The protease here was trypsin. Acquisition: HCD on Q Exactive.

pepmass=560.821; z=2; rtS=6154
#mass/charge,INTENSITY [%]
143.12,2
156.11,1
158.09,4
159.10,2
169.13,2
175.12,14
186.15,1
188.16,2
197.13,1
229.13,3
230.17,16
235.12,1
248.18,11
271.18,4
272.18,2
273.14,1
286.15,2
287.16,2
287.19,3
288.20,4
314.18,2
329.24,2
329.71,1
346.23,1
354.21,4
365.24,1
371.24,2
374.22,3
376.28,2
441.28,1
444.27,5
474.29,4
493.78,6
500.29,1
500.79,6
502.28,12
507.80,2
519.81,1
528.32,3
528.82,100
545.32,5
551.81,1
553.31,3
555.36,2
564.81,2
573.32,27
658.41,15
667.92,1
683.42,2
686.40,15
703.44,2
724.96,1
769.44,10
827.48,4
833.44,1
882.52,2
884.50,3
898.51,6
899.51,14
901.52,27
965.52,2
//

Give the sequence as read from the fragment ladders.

The precursor's neutral mass is 1119.627 Da, given m/z 560.821 and charge 2+.

b ladder as read from the N-terminus, with a proton (1.007) as the base:
b1 287.19: +286.18 = G with the terminal +229.16
b2 374.22: +87.03 = S
b3 502.28: +128.06 = Q
b4 573.32: +71.04 = A
b5 686.40: +113.08 = L/I
b6 833.44: +147.04 = M(+15.99)
Subtracting water and the last b ion from MH+: 269.18 = a gap that may be L/I + R (this step gives no order)

These singly charged ions give only part of the sequence: [TMT6plex]-GSQALM[Oxidation][gap 269.18]. Each L may be isoleucine.

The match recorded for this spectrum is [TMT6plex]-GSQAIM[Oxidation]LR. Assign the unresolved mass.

269.18 Da is LR, whose residues add up to 269.185.
Its calculated mass is 1119.627 Da, and the precursor gives 1119.627.

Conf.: confident, 99%
Fragment annotation: 158.09 -> y1-NH3; 175.12 -> y1; 230.17 -> intact tag; 271.18 -> y2-NH3; 287.19 -> b1; 288.20 -> y2; 346.23 -> a2; 371.24 -> y3-CH4SO; 374.22 -> b2; 474.29 -> a3; 502.28 -> b3; 528.82 -> prec-CH4SO++; 545.32 -> a4; 551.81 -> prec-H2O++; 555.36 -> y5-CH4SO; 573.32 -> b4; 658.41 -> a5; 683.42 -> y6-CH4SO; 686.40 -> b5; 769.44 -> b6-CH4SO; 833.44 -> b6; 882.52 -> b7-CH4SO